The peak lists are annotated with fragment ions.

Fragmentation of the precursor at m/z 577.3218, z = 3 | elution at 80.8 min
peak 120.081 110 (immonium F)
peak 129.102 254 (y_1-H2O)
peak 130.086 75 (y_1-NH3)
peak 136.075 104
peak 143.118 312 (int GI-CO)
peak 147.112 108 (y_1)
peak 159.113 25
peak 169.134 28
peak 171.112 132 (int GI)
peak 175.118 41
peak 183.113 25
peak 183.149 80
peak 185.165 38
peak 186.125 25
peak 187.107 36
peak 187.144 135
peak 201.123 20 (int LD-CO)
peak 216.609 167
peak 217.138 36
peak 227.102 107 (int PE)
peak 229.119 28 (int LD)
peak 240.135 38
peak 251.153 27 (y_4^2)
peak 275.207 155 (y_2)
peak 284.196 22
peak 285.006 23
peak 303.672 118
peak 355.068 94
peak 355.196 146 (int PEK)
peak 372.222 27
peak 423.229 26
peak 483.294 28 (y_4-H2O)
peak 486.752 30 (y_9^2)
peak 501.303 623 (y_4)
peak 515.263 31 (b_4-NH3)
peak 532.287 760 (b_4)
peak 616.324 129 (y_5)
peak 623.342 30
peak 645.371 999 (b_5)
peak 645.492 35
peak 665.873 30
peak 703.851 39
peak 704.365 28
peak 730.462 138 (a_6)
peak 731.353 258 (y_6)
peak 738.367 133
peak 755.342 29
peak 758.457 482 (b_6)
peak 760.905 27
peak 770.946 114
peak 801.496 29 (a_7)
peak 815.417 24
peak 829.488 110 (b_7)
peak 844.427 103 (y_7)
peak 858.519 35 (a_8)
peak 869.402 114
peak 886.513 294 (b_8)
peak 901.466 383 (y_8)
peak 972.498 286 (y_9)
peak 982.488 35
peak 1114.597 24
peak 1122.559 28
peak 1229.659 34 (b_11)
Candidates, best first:
  RFLDLLAGIDDPEKK - 99%
Elemental formula: C78H128N20O24; Precursor error: +1.5 ppm; Share of listed intensity explained: 78%; Bonds covered: 10 of 14; From protein: GMP synthase [glutamine-hydrolyzing] (guaA, Q8DU81); Taxon: Streptococcus mutans; Residues whose order the peaks leave open: R1-D4, P12-E13

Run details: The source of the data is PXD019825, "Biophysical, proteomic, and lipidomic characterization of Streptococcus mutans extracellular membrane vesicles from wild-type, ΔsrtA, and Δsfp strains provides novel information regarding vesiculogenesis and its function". This one is from Streptococcus mutans serotype C. Sample conditions: material: cytoplasmic membrane; medium: Terleckyj defined medium; genotype: wild type. Proteins were proteolysed with trypsin. The instrument in this experiment was Q Exactive HF.